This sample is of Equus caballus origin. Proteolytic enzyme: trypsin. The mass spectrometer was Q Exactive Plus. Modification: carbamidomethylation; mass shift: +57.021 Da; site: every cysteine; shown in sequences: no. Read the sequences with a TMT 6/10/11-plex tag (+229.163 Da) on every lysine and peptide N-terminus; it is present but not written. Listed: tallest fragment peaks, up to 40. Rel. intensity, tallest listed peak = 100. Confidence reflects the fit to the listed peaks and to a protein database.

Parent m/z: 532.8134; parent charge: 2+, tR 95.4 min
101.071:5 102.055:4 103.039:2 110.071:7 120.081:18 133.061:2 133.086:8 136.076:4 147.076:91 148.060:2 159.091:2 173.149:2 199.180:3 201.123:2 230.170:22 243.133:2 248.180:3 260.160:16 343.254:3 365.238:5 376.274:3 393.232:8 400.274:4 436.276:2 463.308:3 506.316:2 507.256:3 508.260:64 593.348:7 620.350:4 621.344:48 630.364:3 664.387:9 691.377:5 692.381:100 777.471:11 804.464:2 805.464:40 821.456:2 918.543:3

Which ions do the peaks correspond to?
- 101.071: Imm-Q
- 136.076: Imm-Y
- 147.076: y1
- 230.170: tag ion
- 243.133: y2-NH3
- 260.160: y2
- 365.238: a1
- 393.232: b1
- 508.260: b2
- 593.348: a3
- 621.344: b3
- 664.387: a4
- 692.381: b4
- 777.471: a5
- 805.464: b5
- 918.543: b6

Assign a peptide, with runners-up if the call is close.
1. YDIALIQ: confident, 98%

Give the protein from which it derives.
Deoxyribonuclease-1 (DNASE1, Q4AEE3), residues 54 to 60; the same sequence is also encoded elsewhere (other genes: 1).

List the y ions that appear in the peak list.
y1 and y2.